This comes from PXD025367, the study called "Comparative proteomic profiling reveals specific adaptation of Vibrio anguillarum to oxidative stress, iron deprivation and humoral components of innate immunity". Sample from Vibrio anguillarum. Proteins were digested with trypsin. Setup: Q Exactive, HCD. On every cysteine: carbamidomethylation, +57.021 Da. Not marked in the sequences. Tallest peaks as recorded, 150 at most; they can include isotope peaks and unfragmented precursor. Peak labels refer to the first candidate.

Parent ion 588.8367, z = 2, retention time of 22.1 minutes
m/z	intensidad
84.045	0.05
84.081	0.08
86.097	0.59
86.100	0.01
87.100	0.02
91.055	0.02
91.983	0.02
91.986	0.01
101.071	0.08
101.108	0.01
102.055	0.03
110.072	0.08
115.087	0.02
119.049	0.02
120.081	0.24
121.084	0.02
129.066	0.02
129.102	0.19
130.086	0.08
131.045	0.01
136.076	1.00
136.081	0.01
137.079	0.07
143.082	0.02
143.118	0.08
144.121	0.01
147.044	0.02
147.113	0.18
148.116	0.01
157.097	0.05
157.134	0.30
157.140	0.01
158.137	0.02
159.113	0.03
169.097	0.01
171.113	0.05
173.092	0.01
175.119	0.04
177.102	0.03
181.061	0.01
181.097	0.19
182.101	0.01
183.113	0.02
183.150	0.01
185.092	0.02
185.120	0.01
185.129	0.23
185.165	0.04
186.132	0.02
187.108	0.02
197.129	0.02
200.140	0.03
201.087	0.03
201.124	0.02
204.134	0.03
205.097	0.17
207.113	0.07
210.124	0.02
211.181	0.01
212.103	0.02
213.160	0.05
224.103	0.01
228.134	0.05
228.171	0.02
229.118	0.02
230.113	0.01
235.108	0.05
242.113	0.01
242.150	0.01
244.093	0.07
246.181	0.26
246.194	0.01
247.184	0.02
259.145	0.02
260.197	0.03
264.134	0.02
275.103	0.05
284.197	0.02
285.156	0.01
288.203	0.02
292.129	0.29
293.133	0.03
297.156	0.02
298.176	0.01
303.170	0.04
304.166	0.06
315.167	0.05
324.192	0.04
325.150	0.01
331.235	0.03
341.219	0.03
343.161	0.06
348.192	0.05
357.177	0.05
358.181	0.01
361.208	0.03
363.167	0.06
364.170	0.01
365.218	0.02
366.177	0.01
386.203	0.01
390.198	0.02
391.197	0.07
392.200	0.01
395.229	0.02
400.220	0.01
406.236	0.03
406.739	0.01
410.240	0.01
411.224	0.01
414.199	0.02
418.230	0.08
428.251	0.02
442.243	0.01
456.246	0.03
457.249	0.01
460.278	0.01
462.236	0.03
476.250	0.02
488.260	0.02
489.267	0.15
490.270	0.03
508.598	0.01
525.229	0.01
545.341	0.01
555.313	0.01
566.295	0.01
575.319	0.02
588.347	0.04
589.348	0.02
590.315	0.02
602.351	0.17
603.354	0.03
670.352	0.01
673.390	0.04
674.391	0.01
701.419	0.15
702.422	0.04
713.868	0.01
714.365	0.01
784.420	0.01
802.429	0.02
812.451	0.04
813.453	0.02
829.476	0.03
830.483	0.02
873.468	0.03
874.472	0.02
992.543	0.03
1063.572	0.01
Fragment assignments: 136.076 Imm-Y, 86.097 Imm-L/I, 157.134 a2, 292.129 YQ internal, 246.181 y2, 185.129 b2, 129.102 y1-H2O, 147.113 y1, 602.351 y6, 701.419 y7, 489.267 y5, 101.071 Imm-Q, 84.081 Imm-K-NH3, 130.086 y1-NH3, 418.230 y4, 137.079 Imm-Y+i, 244.093 AGD internal, 391.197 YQV internal, 207.113 AY-CO internal, 363.167 AYQ internal, 343.161 AGDV internal, 357.177 IAGD internal, 228.134 QV internal, 84.045 Imm-Q-NH3, 348.192 b3, 213.160 VI internal, 235.108 AY internal, 702.422 y7+i, 812.451 y8-NH3, 185.165 VI-CO internal, 829.476 y8, 200.140 QV-CO internal, 992.543 y9, 490.270 y5+i, 293.133 YQ internal+i, 406.236 y8-H2O²⁺, 603.354 y6+i, 361.208 y3, 462.236 AYQV internal, 341.219 QVI internal, 87.100 Imm-L/I+i, 228.171 y2-H2O, 284.197 VIA internal, 575.319 b5, 476.250 b4, 158.137 a2+i, 830.483 y8+i, 186.132 b2+i, 247.184 y2+i, 264.134 YQ-CO internal, 129.066 AG internal, 813.453 y8-NH3+i, 488.260 y9-NH3²⁺, 406.739 y8-H2O²⁺+i, 392.200 YQV internal+i, 400.220 y4-H2O, 242.150 IAG internal, 358.181 IAGD internal+i, 364.170 AYQ internal+i, 1063.572 y10, 148.116 y1+i, 101.108 Imm-K
Putative IDs:
- LAYQVIAGDVK - 0.99
Formula: C54H89N13O16
Precursor mass error: +3.2 ppm
Share of listed intensity explained: 69%
Cleavages seen: 10 of 10
Protein match: 5-methyltetrahydropteroyltriglutamate--homocysteine methyltransferase (metE, A0ABR9Z391)
Protein positions: 228-238
Precursor neutral mass: 1175.659 Da
Stretches of unproven order: none
Likely interfering peptide: FGVAEGGVEALK (2+), giving 205.097 b2, 260.197 y2, 304.166 b3, 331.235 y3, 460.278 y4, 673.390 y7, 802.429 y8, 873.468 y9